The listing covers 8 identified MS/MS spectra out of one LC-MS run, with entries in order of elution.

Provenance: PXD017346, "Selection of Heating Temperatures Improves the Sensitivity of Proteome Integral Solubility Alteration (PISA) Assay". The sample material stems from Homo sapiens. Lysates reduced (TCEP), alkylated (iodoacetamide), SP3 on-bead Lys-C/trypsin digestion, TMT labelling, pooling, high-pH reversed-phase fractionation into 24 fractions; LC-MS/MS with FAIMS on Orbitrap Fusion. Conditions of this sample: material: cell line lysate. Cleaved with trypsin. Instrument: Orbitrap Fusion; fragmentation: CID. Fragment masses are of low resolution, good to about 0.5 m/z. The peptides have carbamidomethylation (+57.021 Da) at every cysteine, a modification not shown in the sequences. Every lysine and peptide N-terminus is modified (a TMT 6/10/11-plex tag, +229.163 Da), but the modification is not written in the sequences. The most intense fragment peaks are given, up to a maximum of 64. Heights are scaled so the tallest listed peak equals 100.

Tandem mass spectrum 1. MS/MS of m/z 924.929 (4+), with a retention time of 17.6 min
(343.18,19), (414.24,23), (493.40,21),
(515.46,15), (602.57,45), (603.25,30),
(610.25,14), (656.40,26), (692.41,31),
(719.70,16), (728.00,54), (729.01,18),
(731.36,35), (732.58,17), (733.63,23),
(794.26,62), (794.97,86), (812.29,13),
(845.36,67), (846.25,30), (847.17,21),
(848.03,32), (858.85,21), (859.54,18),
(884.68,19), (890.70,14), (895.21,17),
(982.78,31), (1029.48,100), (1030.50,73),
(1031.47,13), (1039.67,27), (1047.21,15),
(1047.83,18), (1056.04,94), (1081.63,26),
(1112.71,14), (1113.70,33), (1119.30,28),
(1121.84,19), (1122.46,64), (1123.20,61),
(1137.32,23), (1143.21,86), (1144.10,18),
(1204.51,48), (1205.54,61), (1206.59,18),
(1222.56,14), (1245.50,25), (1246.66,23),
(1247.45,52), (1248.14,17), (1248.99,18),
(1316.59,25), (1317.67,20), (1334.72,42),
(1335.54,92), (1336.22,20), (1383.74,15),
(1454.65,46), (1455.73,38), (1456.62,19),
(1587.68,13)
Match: VSWENPSPQEAPAAESAEPSQAPCSETSEAAPR
Certainty: 0.90
PTMs: only the fixed ones | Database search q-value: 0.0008 | Protein's organism: Homo sapiens
Identified fragments: y3 (343.18), y4 (414.24), y11 (1204.51), y15 (1587.68), y15^2 (794.26), y16^2 (858.85), y22^2 (1122.46), y26^2 (1334.72), b5 (845.36), b7 (1029.48), b7^2 (515.46), b10 (1383.74), b11 (1454.65), b11^2 (728.00), b22^2 (1247.45), y7 or b4 (731.36), b5 13C (846.25), b7 13C (1030.50), b11 13C (1455.73)

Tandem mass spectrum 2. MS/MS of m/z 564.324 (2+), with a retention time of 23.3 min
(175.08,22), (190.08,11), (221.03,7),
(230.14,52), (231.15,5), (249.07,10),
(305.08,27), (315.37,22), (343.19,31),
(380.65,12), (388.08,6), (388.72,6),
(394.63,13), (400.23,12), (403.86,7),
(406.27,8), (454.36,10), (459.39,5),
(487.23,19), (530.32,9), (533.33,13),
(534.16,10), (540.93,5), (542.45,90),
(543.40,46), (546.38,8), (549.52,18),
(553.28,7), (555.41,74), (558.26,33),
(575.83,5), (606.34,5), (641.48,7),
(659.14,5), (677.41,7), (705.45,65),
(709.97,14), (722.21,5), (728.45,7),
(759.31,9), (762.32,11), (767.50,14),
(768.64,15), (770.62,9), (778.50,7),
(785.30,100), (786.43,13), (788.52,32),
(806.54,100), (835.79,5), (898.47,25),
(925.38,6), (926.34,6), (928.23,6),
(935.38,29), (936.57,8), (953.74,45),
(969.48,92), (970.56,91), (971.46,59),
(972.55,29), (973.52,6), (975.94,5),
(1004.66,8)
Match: LGSAFTFR
Certainty: 0.99
PTMs: only the fixed ones | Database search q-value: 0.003 | Protein's organism: Homo sapiens
Identified fragments: y1 (175.08), y6 (728.45), y7 (785.30), b1 (343.19), b2 (400.23), b3 (487.23), b4 (558.26), b5 (705.45), b6 (806.54), y2-NH3 (305.08), y4-NH3 (553.28), b7-H2O (935.38), a3 (459.39), a4 (530.32), a5 (677.41), a6 (778.50), prec-H2O^2 (555.41), y7 13C (786.43), b7-H2O 13C (936.57)

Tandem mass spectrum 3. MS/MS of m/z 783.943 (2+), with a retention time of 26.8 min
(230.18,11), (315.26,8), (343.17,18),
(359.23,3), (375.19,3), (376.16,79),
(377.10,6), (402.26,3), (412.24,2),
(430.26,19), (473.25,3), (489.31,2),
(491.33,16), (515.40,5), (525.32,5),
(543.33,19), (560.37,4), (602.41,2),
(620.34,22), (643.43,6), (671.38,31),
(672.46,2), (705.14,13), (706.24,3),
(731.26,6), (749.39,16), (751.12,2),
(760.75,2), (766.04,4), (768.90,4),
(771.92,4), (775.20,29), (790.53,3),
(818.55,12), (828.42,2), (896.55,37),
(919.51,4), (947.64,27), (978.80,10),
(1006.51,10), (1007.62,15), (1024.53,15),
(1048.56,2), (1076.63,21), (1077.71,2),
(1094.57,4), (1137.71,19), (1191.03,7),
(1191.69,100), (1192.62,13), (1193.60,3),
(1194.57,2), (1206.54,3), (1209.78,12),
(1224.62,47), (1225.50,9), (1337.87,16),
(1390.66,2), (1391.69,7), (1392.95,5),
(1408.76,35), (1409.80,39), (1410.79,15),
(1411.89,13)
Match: LSLQFEEDK
Certainty: 0.99
PTMs: only the fixed ones | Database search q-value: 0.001 | Protein's organism: Homo sapiens
Identified fragments: y1 (376.16), y2 (491.33), y3 (620.34), y4 (749.39), y4^2 (375.19), y5 (896.55), y6 (1024.53), y7 (1137.71), y8 (1224.62), b1 (343.17), b2 (430.26), b3 (543.33), b4 (671.38), b5 (818.55), b6 (947.64), b7 (1076.63), b8 (1191.69), y1-NH3 (359.23), y2-H2O (473.25), y3-H2O (602.41), y6-H2O (1006.51), y8-H2O (1206.54), b2-H2O (412.24), b3-H2O (525.32), a1 (315.26), a2 (402.26), a3 (515.40), a4 (643.43), a5 (790.53), a6 (919.51), a7 (1048.56), prec-H2O^2 (775.20), y1 13C (377.10), b4 13C (672.46), b7 13C (1077.71), b8 13C (1192.62), y8 13C (1225.50)

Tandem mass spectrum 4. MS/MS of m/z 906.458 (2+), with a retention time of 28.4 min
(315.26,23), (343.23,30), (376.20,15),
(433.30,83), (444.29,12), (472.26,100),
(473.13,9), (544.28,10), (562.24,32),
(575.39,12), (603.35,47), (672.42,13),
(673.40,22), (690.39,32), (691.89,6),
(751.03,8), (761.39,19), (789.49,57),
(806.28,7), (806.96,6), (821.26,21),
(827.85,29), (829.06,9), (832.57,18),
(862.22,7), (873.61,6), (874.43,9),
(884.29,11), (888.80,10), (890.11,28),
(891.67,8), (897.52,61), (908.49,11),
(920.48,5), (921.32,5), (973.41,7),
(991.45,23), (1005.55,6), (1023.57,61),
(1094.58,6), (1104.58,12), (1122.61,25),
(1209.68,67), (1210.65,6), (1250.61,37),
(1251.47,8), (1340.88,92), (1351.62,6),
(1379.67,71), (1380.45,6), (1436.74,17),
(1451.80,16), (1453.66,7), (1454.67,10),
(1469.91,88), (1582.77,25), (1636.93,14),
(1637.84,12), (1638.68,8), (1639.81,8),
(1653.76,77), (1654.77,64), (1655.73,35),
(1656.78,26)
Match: IEMWDSMQEGK
Certainty: 0.99
PTMs: only the fixed ones | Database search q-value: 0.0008 | Protein's organism: Homo sapiens
Identified fragments: y1 (376.20), y2 (433.30), y3 (562.24), y4 (690.39), y5 (821.26), y6 (908.49), y7 (1023.57), y8 (1209.68), y9 (1340.88), y10 (1469.91), b1 (343.23), b2 (472.26), b3 (603.35), b4 (789.49), b6 (991.45), b7 (1122.61), b8 (1250.61), b9 (1379.67), b10 (1436.74), y3-H2O (544.28), y4-H2O (672.42), y4-NH3 (673.40), y6-NH3 (891.67), y7-H2O (1005.55), y10-H2O (1451.80), b6-H2O (973.41), b7-H2O (1104.58), a1 (315.26), a2 (444.29), a3 (575.39), a4 (761.39), a7 (1094.58), a9 (1351.62), prec-H2O^2 (897.52), b2 13C (473.13), y8 13C (1210.65), b8 13C (1251.47)

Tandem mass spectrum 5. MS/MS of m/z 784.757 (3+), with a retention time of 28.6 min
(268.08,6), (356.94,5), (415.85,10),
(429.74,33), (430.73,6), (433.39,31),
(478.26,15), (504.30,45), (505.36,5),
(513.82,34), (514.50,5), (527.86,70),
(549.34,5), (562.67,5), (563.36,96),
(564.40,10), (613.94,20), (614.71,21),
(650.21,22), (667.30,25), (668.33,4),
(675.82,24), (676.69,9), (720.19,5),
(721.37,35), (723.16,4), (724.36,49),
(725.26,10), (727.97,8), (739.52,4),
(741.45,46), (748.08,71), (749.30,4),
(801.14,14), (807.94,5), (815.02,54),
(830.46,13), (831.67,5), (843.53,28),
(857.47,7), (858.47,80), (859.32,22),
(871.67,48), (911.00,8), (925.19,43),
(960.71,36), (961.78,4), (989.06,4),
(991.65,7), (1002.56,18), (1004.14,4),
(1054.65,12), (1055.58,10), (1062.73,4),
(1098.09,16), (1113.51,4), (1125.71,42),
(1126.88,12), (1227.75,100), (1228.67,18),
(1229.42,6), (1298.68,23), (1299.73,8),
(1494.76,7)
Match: YGLSAHPVAPQMFGYAGK
Certainty: 0.99
PTMs: only the fixed ones | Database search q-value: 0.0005 | Protein's organism: Homo sapiens
Identified fragments: y2 (433.39), y3 (504.30), y4 (667.30), y5 (724.36), y6 (871.67), y7 (1002.56), y9 (1227.75), y9^2 (614.71), y10 (1298.68), y12 (1494.76), y12^2 (748.08), b5 (721.37), b6 (858.47), b6^2 (429.74), b7^2 (478.26), b8 (1054.65), b8^2 (527.86), b9 (1125.71), b11^2 (675.82), b12^2 (741.45), b13^2 (815.02), b14^2 (843.53), b15^2 (925.19), b16^2 (960.71), b17^2 (989.06), y8-NH3 (1113.51), a6 (830.46), b3 or b9^2 (563.36), y10^2 or b4 (650.21), y3 13C (505.36), y4 13C (668.33), y5 13C (725.26), b6 13C (859.32), b8 13C (1055.58), b9 13C (1126.88), y9 13C (1228.67), y10 13C (1299.73)

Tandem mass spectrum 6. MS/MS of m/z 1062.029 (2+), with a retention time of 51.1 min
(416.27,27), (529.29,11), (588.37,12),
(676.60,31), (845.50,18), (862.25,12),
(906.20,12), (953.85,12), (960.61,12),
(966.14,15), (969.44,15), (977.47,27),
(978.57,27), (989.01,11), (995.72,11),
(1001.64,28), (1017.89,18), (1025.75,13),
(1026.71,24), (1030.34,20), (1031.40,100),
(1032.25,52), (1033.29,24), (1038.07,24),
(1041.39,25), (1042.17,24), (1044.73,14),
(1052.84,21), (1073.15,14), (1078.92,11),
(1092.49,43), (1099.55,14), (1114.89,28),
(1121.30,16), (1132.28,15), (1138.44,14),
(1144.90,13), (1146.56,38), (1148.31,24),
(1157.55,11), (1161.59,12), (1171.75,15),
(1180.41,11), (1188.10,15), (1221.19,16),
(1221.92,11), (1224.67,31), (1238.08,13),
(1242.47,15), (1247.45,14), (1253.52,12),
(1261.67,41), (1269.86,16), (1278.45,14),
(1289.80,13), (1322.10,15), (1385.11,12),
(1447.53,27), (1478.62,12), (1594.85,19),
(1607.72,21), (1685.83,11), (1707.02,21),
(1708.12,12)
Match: GELFWDDGESLEVLER
Certainty: 0.99
PTMs: only the fixed ones | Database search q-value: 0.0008 | Protein's organism: Homo sapiens
Identified fragments: y7 (845.50), y9 (1031.40), y10 (1146.56), y11 (1261.67), y12 (1447.53), y13 (1594.85), b2 (416.27), b3 (529.29), b4 (676.60), b5 (862.25), b6 (977.47), b7 (1092.49), b9 (1278.45), b11 (1478.62), b12 (1607.72), b13 (1707.02), prec-H2O^2 (1052.84), y9 13C (1032.25), b13 13C (1708.12)

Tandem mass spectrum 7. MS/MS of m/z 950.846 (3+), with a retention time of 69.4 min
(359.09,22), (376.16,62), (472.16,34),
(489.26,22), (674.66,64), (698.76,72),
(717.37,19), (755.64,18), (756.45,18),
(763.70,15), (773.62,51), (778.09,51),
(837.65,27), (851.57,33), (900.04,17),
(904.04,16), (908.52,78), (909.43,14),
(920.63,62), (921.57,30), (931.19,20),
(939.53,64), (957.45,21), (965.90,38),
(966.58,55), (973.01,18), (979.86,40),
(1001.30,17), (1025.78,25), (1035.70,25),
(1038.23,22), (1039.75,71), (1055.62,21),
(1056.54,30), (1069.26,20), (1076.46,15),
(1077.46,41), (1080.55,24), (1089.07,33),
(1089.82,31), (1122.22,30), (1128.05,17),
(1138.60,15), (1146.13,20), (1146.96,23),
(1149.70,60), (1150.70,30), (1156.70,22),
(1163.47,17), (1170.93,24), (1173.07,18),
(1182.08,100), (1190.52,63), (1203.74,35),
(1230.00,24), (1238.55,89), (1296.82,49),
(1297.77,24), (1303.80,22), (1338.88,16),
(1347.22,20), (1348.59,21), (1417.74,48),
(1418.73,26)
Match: ELPEPLFTFNHFNDFVNAIK
Certainty: 0.99
PTMs: only the fixed ones | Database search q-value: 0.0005 | Protein's organism: Homo sapiens
Identified fragments: y1 (376.16), y2 (489.26), y4 (674.66), y5 (773.62), y6 (920.63), y7 (1035.70), y8 (1149.70), y9 (1296.82), y10^2 (717.37), y16^2 (1077.46), y18^2 (1190.52), b1 (359.09), b2 (472.16), b7 (1055.62), b8 (1156.70), b9 (1303.80), b10 (1417.74), b11^2 (778.09), b12^2 (851.57), b14^2 (965.90), b15^2 (1039.75), b16^2 (1089.07), b17^2 (1146.13), b18^2 (1182.08), b19^2 (1238.55), b8-H2O (1138.60), y5-H2O or y17-H2O^3 (755.64), b6 or b13^2 (908.52), y6 13C (921.57), y8 13C (1150.70), y9 13C (1297.77), b10 13C (1418.73)

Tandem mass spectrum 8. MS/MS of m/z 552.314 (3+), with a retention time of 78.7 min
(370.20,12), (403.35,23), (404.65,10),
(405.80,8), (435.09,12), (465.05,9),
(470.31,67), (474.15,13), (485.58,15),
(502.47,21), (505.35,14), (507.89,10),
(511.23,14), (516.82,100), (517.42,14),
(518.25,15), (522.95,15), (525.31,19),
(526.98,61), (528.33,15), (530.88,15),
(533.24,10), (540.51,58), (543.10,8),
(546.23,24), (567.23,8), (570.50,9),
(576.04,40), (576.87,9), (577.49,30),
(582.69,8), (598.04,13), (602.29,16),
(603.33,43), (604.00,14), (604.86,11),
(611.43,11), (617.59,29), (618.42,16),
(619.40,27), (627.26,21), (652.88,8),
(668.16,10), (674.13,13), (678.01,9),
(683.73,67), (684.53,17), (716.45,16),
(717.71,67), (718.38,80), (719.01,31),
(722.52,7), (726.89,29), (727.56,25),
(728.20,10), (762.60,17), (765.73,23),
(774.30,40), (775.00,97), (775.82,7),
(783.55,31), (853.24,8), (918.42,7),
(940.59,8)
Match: YFAQEALTVLSLA
Certainty: 0.90
PTMs: only the fixed ones | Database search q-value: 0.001 | Protein's organism: Homo sapiens
Identified fragments: y4 (403.35), y5 (502.47), y6 (603.33), y7 (716.45), b2 (540.51), b3 (611.43), b6^2 (470.31), b7^2 (526.98), b8^2 (577.49), b9^2 (627.26), b10^2 (683.73), b12^2 (783.55), b4-NH3 (722.52)